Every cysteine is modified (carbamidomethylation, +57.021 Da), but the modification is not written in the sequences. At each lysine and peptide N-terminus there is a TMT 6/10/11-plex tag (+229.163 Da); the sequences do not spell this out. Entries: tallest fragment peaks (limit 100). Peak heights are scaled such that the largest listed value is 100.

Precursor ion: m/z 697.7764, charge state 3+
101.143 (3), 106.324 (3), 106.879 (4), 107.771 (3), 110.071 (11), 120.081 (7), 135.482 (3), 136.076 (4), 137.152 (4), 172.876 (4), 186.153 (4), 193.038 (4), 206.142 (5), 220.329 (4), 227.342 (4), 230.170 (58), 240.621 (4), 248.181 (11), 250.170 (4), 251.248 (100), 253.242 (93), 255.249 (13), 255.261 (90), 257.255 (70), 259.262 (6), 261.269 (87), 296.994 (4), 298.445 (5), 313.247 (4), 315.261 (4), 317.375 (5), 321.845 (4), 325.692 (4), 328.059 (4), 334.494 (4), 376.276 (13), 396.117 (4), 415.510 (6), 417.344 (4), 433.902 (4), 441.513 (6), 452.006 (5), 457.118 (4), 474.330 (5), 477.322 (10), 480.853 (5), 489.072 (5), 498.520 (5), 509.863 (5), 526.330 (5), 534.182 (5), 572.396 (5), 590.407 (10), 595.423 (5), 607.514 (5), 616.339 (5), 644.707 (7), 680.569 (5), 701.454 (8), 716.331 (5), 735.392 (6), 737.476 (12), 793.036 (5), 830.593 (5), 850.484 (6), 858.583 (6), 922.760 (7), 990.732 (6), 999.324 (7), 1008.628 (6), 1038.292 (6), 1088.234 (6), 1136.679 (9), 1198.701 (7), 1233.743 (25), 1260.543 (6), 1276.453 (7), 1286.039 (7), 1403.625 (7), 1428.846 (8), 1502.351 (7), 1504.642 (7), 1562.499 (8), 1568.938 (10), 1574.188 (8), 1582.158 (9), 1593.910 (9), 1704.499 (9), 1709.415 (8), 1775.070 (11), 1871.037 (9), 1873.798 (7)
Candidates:
  LASKPQGTLFLTK (0.90)
Modifications: only the fixed ones
Elemental formula: C89[13C]12H170N19[15N]3O24
Calculated mass: 2090.3072 Da
Precursor error: +0.1 ppm
Share of listed intensity explained: 16%
Backbone bonds with an ion: 7 of 12
Species: Mytilus galloprovincialis
Precursor neutral mass: 2090.307 Da
Peak annotations:
* 120.081 = imm F
* 230.170 = whole tag
* 315.261 = a1
* 376.276 = y1
* 477.322 = y2
* 572.396 = y3-H2O
* 590.407 = y3
* 737.476 = y4
* 858.583 = b4
* 1008.628 = y7
* 1136.679 = y8
* 1233.743 = y9

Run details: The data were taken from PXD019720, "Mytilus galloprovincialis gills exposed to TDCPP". Sample organism: Mytilus galloprovincialis. Experimental condition: run type: fraction series; material: gills; mixed conditions: control, solvent control (acetone) and TDCPP 10 µg/L at 7 and 28 days; extract: high pH reversed-phase peptide fraction; fraction: fraction 8. The proteins were cleaved with trypsin. Instrument = LTQ Orbitrap Elite.